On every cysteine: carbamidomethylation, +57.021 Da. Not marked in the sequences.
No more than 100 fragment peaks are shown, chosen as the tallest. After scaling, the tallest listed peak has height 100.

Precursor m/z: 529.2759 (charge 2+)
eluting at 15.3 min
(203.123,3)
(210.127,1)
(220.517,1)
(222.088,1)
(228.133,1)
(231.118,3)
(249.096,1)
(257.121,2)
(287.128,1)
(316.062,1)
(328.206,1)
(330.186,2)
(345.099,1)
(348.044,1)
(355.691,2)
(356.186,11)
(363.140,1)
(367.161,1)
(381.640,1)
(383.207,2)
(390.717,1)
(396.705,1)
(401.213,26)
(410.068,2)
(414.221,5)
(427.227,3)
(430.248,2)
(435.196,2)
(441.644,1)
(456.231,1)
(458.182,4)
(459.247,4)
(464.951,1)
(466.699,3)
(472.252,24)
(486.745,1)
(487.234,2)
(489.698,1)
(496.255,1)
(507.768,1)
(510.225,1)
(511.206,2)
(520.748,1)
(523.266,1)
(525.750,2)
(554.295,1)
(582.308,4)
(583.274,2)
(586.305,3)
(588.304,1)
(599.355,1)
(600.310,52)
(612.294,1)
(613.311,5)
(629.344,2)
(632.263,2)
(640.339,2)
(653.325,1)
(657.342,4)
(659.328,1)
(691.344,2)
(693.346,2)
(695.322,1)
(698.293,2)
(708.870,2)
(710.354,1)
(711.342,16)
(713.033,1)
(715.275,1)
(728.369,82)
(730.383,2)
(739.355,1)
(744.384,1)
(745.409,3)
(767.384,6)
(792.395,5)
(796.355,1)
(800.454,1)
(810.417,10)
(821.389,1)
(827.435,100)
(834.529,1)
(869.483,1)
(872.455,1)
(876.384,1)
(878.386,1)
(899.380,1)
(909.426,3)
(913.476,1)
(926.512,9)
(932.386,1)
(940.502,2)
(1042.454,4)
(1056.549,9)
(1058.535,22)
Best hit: MVVQQAPER
Reliability: 99%
Close rivals: none in contention
Mods: none; Chemical formula: C44H76N14O14S; Calculated monoisotopic mass: 1056.5386 Da; Precursor mass error: -1.3 ppm; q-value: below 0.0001; From protein: L-aspartate oxidase (SAMN05444388_11231, A0A1M5TTA7); Position in protein: 84-92; Taxon: Flavobacterium johnsoniae; Precursor neutral mass: 1056.537 Da; Residues whose order the peaks leave open: P7-R9
Fragment annotation: {"827.44": "y7", "728.37": "y6", "600.31": "y5", "401.21": "y3", "472.25": "y4", "711.34": "y6-NH3", "810.42": "y7-NH3", "926.51": "y8", "414.22": "y7²⁺", "582.31": "y5-H2O", "657.34": "b6", "586.31": "b5", "203.12": "a2", "427.23": "int(VQQA)", "231.12": "b2", "330.19": "b3", "629.34": "a6", "383.21": "y3-H2O", "583.27": "y5-NH3", "228.13": "int(VQ)", "710.35": "y6-H2O"}

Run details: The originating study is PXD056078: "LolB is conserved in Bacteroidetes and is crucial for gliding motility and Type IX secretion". Derived from Flavobacterium johnsoniae. The proteins underwent trypsin digestion. Measured on timsTOF Pro.